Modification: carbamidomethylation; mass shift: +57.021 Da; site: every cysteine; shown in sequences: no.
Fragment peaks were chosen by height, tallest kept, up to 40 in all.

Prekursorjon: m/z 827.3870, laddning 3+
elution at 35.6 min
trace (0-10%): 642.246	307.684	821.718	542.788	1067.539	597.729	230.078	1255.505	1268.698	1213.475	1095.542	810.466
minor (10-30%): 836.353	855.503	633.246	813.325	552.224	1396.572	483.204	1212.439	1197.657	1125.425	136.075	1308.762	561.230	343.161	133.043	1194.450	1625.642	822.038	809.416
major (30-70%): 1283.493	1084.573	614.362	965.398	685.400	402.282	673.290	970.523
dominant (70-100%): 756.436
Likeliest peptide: RDQSGEYECSALNDVAAPDVRK [0.99]
Share of listed intensity explained: 88%
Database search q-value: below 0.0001
Observed mass: 2479.139 Da
Order not shown by the fragments: R1-E6, P18-D19, V20-K22
Annotation:
y3 402.28
y5 614.36
y5(2+) 307.68
y6 685.40
y7 756.44
y8 855.50
y9 970.52
y10 1084.57
y10(2+) 542.79
y11 1197.66
y12 1268.70
b6 673.29
b7 836.35
b8 965.40
b8(2+) 483.20
b9 1125.43
b11 1283.49
b11(2+) 642.25
b12 1396.57
b14 1625.64
b14(2+) 813.33
y10-17 1067.54
b10-18 1194.45
b10-18(2+) 597.73
b11-18(2+) 633.25
a11 1255.51
precursor-17(3+) 821.72
internal ND 230.08
internal LND 343.16
immonium C(cam) 133.04
immonium Y 136.08

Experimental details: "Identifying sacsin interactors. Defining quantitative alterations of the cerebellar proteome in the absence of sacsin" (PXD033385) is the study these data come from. Species listed for the study: Homo sapiens and Mus musculus. Sample details: strain: C57BL/6; material: cerebellum; genotype: wild type; extract: whole tissue lysate (8 M urea); method: Orbitrap Exploris 480. Proteins were digested with trypsin. The fragmentation method was HCD.